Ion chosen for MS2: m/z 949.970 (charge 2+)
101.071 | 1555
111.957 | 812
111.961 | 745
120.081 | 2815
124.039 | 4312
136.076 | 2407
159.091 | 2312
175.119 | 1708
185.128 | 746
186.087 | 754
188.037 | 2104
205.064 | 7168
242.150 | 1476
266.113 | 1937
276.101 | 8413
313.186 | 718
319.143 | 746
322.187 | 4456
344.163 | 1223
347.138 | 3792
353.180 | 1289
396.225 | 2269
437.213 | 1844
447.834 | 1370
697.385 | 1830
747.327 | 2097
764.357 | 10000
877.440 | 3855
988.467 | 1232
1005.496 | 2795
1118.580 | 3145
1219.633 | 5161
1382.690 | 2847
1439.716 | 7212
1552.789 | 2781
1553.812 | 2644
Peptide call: GM(+15.99)AALGYTLQLPTEDRF
Probability: 0.99
Alternatives: none in contention
PTMs: oxidation on M2 | Formula: C84H131N21O27S | Theoretical neutral mass: 1897.9244 Da | Matched intensity: 78% | Cleavages seen: 12 of 16
Annotation:
322.187: y2 +RF
437.213: y3 +D
764.357: y6 +PTE
877.440: y7 +L
1005.496: y8 +Q
1118.580: y9 +L
1219.633: y10 +T
1382.690: y11 +Y
1439.716: y12 +G
1552.789: y13 +L
205.064: b2 +GM(+15.99)
276.101: b3 +A
347.138: b4 +A
747.327: y6-NH3
988.467: y8-NH3
396.225: b5-CH4SO
319.143: a4
185.128: AL internal
242.150: LQ internal
313.186: AALG internal
101.071: immonium Q
120.081: immonium F
136.076: immonium Y

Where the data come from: Sample: Synechococcus elongatus PCC 7942 = FACHB-805. Sample conditions: strain: PCC 7942; material: isolated thylakoid membranes; genotype: wild type; medium: BG11; treatment: growth light (40 µmol photons m-2 s-1); time: 14 days. Cleavage enzyme: trypsin. The mass spectrometer used for acquisition was Q Exactive.